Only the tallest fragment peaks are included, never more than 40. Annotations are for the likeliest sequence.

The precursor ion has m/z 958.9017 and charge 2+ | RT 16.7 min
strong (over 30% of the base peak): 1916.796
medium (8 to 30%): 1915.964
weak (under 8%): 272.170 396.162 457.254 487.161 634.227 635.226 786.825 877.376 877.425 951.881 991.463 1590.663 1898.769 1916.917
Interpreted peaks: 272.170 = y2; 457.254 = y4; 487.161 = b3; 634.227 = b4; 786.825 = y13-H2O^2+; 877.376 = y14^2+; 877.425 = y8; 991.463 = y9; 1590.663 = y13; 1916.796 = p
Rank 1: YYC[+57.0215]FYENPGEHNAPR (confidence 0.99)
Modified residues: carbamidomethylation on C3; Monoisotopic mass: 1915.7948 Da; Intensity explained: 85%; Bond coverage: 8 of 14; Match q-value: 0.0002; Taxon: Akkermansia muciniphila; Observed mass: 1915.789 Da

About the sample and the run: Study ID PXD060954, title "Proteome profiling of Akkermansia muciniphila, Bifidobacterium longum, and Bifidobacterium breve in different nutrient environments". Sample: Akkermansia muciniphila ATCC BAA-835. Recorded for this sample: strain: ATCC BAA-835; treatment: monoculture; medium: BHI base medium; material: cell pellet; time: 24 h. Protease for the digest: trypsin. Measurements were performed with timsTOF Pro as the instrument.